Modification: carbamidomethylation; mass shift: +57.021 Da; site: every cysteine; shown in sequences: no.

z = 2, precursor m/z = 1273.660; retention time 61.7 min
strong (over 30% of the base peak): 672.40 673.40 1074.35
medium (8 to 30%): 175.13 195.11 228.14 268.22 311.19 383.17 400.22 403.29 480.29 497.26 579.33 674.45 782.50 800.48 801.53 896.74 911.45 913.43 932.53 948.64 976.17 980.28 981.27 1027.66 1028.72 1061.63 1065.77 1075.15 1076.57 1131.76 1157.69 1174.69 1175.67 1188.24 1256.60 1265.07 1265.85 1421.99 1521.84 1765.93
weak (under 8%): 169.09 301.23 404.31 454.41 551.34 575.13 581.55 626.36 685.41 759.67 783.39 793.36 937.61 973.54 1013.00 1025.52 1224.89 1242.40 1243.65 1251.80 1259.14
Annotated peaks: 175.13 = y1 +R, 403.29 = y3 +VE, 672.40 = y6 +PGD, 800.48 = y7 +K, 913.43 = y8 +L, 1027.66 = y9 +N, 1174.69 = y10 +F, 1521.84 = y13 +TFV, 976.17 = y16^2 +WNE, 1074.35 = y18^2 +PV, 400.22 = b4, 497.26 = b5 +P, 782.50 = b7 +VW, 1025.52 = b9 +NE, 1157.69 = y10-NH3, 268.22 = b3-H2O, 383.17 = b4-NH3, 480.29 = b5-NH3, 579.33 = b6-NH3, 1256.60 = b11-NH3, 404.31 = y3 isotope, 673.40 = y6 isotope, 801.53 = y7 isotope, 1028.72 = y9 isotope
Possible sequences:
#1 ATLNPVWNETFVFNLKPGDVER (prob. 99%)
Modified residues: none | Chemical formula: C117H176N30O34 | Calculated monoisotopic mass: 2545.2965 Da | Matched intensity: 54% | Backbone bonds with an ion: 12 of 21 | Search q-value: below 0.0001 | Source protein: Protein kinase C gamma type (Prkcg, P63318) | Species: Mus musculus

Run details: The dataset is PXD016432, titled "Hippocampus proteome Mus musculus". The sample was obtained from Mus musculus. The proteins underwent trypsin digestion. Note that the data were acquired on Orbitrap Fusion ETD with HCD fragmentation. Fragment masses are of low resolution, good to about 0.5 m/z.